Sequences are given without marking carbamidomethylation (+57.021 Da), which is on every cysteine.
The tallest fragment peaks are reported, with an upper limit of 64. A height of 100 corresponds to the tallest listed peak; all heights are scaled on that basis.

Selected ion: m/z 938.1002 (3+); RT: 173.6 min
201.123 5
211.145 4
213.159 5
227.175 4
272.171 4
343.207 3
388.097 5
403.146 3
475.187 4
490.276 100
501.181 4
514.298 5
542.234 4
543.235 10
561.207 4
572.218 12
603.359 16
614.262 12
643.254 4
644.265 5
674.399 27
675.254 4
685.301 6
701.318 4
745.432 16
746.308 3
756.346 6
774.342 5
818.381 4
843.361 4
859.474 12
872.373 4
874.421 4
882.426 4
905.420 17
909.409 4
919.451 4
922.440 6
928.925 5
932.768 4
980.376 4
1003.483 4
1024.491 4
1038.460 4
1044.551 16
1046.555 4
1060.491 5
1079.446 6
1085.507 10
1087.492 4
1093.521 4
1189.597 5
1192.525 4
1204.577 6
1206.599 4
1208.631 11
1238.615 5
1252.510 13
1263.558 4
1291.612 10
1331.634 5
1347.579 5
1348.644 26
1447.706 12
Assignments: 490.28: y4; 603.36: y5; 674.40: y6; 745.43: y7; 859.47: y8; 1044.55: y10; 1204.58: y11; 1291.61: y12; 1348.64: y13; 1447.71: y14; 1252.51: b10; 1331.63: y13-17; 1347.58: b11-18; 211.15: int. LP; 213.16: int. LV; 227.18: int. LL
Potential peptides:
  FDFM[Oxidation]GTCTYLLVGSCGQNAALPAFR (0.90)
Mods: oxidation on M4 | Formula: C124H186N32O37S3 | Intensity explained: 52% | Bonds covered: 11 of 24 | Source protein: IgGFc-binding protein (FCGBP, Q9Y6R7) | Protein positions: 880-904 | Order taken from the database: F1-L10, G16-Q17, P22-R25

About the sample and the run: Organism(s): Homo sapiens. Recorded for this sample: material: colon mucosal biopsy (sigmoid colon); clinical group: healthy; treatment: formalin-fixed paraffin-embedded; time: 30 min at room temperature before stabilization; method: label-free nanoLC-MS/MS, Q Exactive Plus, positive HCD. Proteins were subjected to digestion with trypsin. Fragmentation was done with HCD.